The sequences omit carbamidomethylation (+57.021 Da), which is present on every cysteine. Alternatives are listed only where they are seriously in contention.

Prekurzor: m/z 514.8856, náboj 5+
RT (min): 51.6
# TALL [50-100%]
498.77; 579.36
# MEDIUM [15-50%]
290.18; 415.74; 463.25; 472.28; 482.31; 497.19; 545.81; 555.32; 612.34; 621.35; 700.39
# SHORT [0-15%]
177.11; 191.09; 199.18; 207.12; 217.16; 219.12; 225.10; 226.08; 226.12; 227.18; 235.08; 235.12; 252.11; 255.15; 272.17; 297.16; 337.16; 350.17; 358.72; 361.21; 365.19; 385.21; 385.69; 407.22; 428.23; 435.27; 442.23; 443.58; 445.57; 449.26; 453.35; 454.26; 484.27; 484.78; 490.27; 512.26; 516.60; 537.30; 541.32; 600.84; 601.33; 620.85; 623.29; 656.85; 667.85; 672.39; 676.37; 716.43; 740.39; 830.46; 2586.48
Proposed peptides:
1. LLAHQHPQAINQQFLNHPPIPR selected as M+1 [high, 90%]
Monoisotopic mass: 2568.3826 Da; Bond coverage: 15 of 21; Source protein: DNA-binding protein SATB2 (SATB2, Q9UPW6); Residues: 326-347; Order not shown by the fragments: A3-H4, Q5-H6, P7-Q8, P19-I20, P21-R22
Marked peaks:
- 199.18: a2
- 207.12: internal HP-CO
- 226.12: internal PQ
- 227.18: b2
- 235.12: internal HP
- 252.11: internal NH
- 255.15: y2-NH3
- 272.17: y2
- 290.18: y5++
- 297.16: internal PQA
- 337.16: internal AHQ
- 358.72: y6++
- 365.19: internal LNH
- 407.22: y7-NH3++
- 415.74: y7++
- 435.27: b4
- 463.25: b8++
- 472.28: y8++
- 482.31: y4
- 490.27: b9-NH3++
- 498.77: b9++
- 512.26: internal FLNH
- 537.30: y9-NH3++
- 545.81: y9++
- 555.32: b10++
- 579.36: y5
- 601.33: y10-NH3++
- 612.34: b11++
- 667.85: b12-NH3++
- 672.39: a6
- 676.37: b12++
- 700.39: b6
- 716.43: y6
- 740.39: b13++
- 830.46: y7

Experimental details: Sample organism: Homo sapiens. Proteins were proteolysed with trypsin. Precursors were fragmented using HCD.